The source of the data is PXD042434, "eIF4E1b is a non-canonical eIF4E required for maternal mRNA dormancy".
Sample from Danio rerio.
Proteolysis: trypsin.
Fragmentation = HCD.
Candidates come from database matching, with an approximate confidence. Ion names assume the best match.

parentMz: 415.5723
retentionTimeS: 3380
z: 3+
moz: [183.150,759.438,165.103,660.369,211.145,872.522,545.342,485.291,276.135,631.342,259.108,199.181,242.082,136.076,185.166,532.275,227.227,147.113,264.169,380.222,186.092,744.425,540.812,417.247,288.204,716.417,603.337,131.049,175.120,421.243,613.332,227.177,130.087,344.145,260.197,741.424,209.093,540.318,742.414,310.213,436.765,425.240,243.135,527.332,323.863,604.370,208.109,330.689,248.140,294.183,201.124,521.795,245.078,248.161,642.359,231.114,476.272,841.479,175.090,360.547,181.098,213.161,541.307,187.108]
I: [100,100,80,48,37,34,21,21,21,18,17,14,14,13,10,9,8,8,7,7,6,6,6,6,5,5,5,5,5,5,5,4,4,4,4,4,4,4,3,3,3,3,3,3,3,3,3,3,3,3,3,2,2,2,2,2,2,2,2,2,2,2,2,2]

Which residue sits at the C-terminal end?
Lysine, i.e. K.

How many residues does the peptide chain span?
Residue count: 10.

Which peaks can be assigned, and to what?
| m/z | ion |
|---|---|
| 130.087 | y1-17 |
| 147.113 | y1 |
| 183.150 | internal-PI-28 |
| 185.166 | internal-IV-28 |
| 211.145 | internal-PI |
| 213.161 | internal-IV |
| 243.135 | internal-EL |
| 245.078 | internal-DE |
| 248.140 | a2 |
| 259.108 | b2-17 |
| 264.169 | y4-18^2 |
| 276.135 | b2 |
| 310.213 | internal-PIV |
| 323.863 | y8^3 |
| 330.689 | y5^2 |
| 344.145 | internal-VDE |
| 380.222 | y6^2 |
| 425.240 | internal-PIVD |
| 436.765 | y7^2 |
| 485.291 | y8^2 |
| 527.332 | y4-18 |
| 540.318 | y9-18^2 |
| 540.812 | y9-17^2 |
| 545.342 | y4 |
| 642.359 | y5-18 |
| 660.369 | y5 |
| 741.424 | y6-18 |
| 742.414 | y6-17 |
| 759.438 | y6 |
| 872.522 | y7 |

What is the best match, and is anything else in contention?
FQPIVDELRK (prob. 99%)